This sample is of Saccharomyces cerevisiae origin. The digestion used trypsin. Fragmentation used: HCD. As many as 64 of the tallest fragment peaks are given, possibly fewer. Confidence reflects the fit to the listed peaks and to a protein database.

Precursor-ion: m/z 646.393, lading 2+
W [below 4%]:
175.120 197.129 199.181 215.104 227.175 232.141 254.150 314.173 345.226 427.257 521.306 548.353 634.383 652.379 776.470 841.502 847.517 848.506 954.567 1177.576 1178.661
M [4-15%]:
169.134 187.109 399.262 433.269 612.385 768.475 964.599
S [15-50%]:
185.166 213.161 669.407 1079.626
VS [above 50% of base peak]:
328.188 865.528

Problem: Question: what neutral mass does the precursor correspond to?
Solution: It comes to 1290.771 Da, via (m/z − 1.00728) × 2.

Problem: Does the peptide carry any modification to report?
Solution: No, none.

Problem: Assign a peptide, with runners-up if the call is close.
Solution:
- IVDVPVGPGLLGR	high

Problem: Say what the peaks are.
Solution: 169.134 -> VP-CO internal, 175.120 -> y1, 185.166 -> a2, 187.109 -> VD-CO internal, 197.129 -> VP internal, 199.181 -> LL-CO internal, 213.161 -> b2, 215.104 -> VD internal, 227.175 -> LL internal, 232.141 -> y2, 254.150 -> PVG internal, 314.173 -> VDV internal, 328.188 -> b3, 345.226 -> y3, 399.262 -> a4, 427.257 -> b4, 433.269 -> y9²⁺, 612.385 -> y6, 652.379 -> y7-NH3, 669.407 -> y7, 768.475 -> y8, 848.506 -> y9-NH3, 865.528 -> y9, 964.599 -> y10, 1079.626 -> y11

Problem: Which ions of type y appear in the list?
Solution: y1, y2, y3, y6, y7, y8, y9, y10 and y11.

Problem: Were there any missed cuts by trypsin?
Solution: It has none.